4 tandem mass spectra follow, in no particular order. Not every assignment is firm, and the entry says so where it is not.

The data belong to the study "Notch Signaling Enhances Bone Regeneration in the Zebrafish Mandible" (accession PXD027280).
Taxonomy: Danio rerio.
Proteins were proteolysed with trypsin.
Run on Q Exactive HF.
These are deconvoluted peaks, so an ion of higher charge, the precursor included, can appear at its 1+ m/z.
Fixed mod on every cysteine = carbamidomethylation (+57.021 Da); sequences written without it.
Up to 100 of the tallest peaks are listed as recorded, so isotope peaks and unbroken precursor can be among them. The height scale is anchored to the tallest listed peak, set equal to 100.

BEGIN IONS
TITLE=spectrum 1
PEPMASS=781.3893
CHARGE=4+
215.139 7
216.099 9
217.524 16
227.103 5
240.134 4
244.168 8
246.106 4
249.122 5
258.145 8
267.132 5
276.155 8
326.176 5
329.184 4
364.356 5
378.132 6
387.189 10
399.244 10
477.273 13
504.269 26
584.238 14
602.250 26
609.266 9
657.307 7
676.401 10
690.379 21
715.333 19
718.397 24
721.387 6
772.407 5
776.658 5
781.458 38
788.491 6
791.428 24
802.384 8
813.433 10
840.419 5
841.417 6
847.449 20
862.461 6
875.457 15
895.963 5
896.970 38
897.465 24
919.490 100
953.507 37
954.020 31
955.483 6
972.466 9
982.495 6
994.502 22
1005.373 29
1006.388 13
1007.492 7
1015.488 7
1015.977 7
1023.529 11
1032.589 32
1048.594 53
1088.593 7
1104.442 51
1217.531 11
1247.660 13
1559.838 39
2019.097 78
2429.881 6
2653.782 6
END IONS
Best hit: AHFNM[Oxidation]DESGVLILDRVESVFETIVEEK
Assignment confidence: 0.90
Theoretical neutral mass: 3121.5278 Da; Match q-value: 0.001; Order not shown by the fragments: A1-G9, D14-S18, T22-I23, V24-E25, E26-K27
Identified fragments: 276.155 is y2 | 504.269 is y4 | 718.397 is y6 | 847.449 is y7 | 994.502 is y8 | 840.419 is y14++ | 896.970 is y15++ | 953.507 is y16++ | 2019.097 is y17 | 1005.373 is b9 | 1104.442 is b10 | 1217.531 is b11 | 609.266 is b11++ | 1015.488 is b18++ | 802.384 is b21+++ | 258.145 is y2-H2O | 387.189 is y3-H2O | 657.307 is b12-NH3++ | 215.139 is internal TI | 897.465 is y15++ isotope

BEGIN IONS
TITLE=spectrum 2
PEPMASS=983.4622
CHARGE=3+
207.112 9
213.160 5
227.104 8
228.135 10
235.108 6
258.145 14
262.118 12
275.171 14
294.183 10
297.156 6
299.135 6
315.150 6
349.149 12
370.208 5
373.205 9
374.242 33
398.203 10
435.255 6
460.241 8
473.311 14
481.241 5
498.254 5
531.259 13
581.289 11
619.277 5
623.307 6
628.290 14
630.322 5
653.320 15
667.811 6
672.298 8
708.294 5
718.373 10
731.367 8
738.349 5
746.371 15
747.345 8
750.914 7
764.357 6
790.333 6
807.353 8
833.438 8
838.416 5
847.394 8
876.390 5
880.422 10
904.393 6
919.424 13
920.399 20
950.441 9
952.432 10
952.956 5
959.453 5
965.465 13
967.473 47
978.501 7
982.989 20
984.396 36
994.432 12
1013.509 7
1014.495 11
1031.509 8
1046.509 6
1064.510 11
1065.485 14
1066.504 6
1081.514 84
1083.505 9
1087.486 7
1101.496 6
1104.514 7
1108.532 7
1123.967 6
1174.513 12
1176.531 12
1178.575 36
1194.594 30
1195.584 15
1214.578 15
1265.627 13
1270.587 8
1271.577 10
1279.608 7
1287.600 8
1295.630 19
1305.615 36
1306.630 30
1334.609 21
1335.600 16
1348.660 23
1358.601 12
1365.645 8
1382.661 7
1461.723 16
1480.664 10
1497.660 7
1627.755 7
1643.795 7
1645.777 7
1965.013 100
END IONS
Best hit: ANYSLNTDDPTIFNSTLNSDYEVVQK
Assignment confidence: 0.90
Theoretical neutral mass: 2947.3723 Da; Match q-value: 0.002; Order not shown by the fragments: A1-Y3, S4-T7, D8-I12, F13-N14, S19-E22, Q25-K26
Identified fragments: 275.171 is y2 | 374.242 is y3 | 473.311 is y4 | 967.473 is y8 | 1081.514 is y9 | 1194.594 is y10 | 1295.630 is y11 | 1382.661 is y12 | 1643.795 is y14 | 349.149 is b3 | 764.357 is b7 | 1305.615 is b12 | 258.145 is y2-NH3 | 950.441 is y8-NH3 | 1064.510 is y9-NH3 | 1365.645 is y12-NH3 | 531.259 is b5-H2O | 747.345 is b7-NH3 | 1174.513 is b11-H2O | 1287.600 is b12-H2O

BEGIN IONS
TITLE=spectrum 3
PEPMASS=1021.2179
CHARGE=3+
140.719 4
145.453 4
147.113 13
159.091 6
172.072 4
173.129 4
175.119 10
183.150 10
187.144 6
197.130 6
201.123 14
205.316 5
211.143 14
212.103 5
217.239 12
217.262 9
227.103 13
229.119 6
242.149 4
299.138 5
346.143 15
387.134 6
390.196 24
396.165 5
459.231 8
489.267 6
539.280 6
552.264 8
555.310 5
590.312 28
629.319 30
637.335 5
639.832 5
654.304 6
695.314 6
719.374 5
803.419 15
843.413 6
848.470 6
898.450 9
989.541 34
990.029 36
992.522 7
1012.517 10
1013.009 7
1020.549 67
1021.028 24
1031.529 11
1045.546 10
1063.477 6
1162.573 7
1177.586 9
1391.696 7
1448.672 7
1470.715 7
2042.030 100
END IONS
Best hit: no confident match

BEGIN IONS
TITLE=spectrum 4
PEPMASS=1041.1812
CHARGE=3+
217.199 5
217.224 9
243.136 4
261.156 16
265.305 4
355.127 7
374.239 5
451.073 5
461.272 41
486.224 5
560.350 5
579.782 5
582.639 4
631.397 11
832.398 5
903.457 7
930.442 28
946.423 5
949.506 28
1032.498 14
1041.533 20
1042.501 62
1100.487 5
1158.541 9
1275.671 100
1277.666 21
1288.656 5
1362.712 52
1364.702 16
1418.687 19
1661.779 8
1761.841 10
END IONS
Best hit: TSLLHCFATGSLEQDVSPTQGFNAVSINK
Assignment confidence: 0.90
Theoretical neutral mass: 3120.5186 Da; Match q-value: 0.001; Order not shown by the fragments: T1-A8, T9-L12, E13-V16, P18-Q20, G21-A24, N28-K29
Identified fragments: 261.156 is y2 | 374.239 is y3 | 461.272 is y4 | 560.350 is y5 | 949.506 is y9 | 1275.671 is y12 | 1362.712 is y13 | 930.442 is b8 | 1288.656 is b12 | 243.136 is internal LE